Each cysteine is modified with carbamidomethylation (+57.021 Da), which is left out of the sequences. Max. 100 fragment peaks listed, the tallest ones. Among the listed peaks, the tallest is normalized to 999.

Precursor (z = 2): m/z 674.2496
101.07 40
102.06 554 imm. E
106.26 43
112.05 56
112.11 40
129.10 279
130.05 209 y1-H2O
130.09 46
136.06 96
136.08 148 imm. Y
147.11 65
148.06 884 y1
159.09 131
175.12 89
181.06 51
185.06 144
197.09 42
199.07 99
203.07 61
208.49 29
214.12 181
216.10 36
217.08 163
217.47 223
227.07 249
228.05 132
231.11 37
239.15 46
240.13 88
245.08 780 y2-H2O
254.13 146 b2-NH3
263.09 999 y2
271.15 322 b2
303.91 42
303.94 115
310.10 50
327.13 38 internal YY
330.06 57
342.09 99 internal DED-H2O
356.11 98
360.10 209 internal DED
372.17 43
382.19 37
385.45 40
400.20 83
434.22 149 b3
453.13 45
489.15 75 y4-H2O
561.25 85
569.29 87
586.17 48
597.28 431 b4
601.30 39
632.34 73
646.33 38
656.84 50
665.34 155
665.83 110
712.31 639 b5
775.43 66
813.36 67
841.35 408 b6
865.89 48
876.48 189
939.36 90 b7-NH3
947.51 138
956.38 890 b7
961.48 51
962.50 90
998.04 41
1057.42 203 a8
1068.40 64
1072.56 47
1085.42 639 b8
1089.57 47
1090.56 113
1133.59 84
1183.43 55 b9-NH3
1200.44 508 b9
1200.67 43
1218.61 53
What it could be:
1) NRYYDEDEDE, near certain
Modifications: none
Calculated mass: 1346.4899 Da
Explained intensity: 63%
Backbone bonds with an ion: 8 of 9
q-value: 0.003
Protein: LIM domain and actin-binding protein 1 (Lima1, Q9ERG0)
Residues whose order the peaks leave open: N1-R2

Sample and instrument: Sample: Mus musculus. The protein sample was treated with trypsin for digestion. Note that the data were acquired on Q Exactive HF-X with HCD fragmentation.